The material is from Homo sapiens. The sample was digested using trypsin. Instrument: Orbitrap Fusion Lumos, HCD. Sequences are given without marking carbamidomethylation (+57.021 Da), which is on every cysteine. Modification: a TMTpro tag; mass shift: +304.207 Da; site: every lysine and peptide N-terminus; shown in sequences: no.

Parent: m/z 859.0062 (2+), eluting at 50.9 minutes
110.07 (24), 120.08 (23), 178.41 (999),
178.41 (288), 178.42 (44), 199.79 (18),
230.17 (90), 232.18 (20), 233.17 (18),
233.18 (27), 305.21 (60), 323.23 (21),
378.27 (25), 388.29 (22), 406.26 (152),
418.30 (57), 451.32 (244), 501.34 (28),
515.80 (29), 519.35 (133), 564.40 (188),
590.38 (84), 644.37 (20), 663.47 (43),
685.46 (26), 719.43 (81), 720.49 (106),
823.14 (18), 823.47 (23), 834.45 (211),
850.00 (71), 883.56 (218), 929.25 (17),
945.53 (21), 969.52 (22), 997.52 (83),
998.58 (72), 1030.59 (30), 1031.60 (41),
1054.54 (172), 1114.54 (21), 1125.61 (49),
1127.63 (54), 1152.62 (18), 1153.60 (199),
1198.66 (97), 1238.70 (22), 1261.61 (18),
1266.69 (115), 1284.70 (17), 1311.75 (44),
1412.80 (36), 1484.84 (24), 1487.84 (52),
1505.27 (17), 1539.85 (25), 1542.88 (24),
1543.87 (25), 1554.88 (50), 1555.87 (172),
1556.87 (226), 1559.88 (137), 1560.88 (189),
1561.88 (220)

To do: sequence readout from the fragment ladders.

The 2+ precursor ion, m/z 859.0062, has neutral mass 1715.998 Da.

y series, C-terminal end first, starting from the mass of water plus a proton (19.018):
y1 451.32: +432.30 = K(+304.21)
y2 564.40: +113.08 = L/I
y3 663.47: +99.07 = V
y4 720.49: +57.02 = G
y5 883.56: +163.07 = Y
y6 998.58: +115.02 = D
y7 1127.63: +129.05 = maybe E
y8 1198.66: +71.03 = A
y9 1311.75: +113.09 = L/I
From the last y ion to the whole peptide (MH+): 405.26 = T with the terminal +304.21

b ladder (N-terminus first), start = proton (1.007):
b1 406.26: +405.25 = T with the terminal +304.21
b2 519.35: +113.09 = L/I
b3 590.38: +71.03 = A
b4 719.43: +129.05 = maybe E
b5 834.45: +115.02 = D
b6 997.52: +163.07 = Y
b7 1054.54: +57.02 = G
b8 1153.60: +99.06 = V
b9 1266.69: +113.09 = L/I
Spacing between the final b ion and MH+ minus water: 432.30 = K(+304.21)

Putting the steps together: TLA<gap 129.05>DYGVLK. This is not a full sequence. Mass does not tell L from I, so L stands for either.

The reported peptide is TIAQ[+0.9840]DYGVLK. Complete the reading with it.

129.05 Da is Q[+0.9840], whose residues add up to 129.043.
The whole peptide comes to 1715.995 Da, against 1715.998 measured.

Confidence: 0.99
Marked peaks: 451.32: y1, 564.40: y2, 663.47: y3, 720.49: y4, 883.56: y5, 998.58: y6, 1127.63: y7, 1198.66: y8, 1311.75: y9, 406.26: b1, 519.35: b2, 590.38: b3, 719.43: b4, 834.45: b5, 997.52: b6, 1054.54: b7, 1153.60: b8, 1266.69: b9, 501.34: b2-18, 378.27: a1, 969.52: a6, 1125.61: a8, 1238.70: a9, 850.00: precursor-18^2, 305.21: whole tag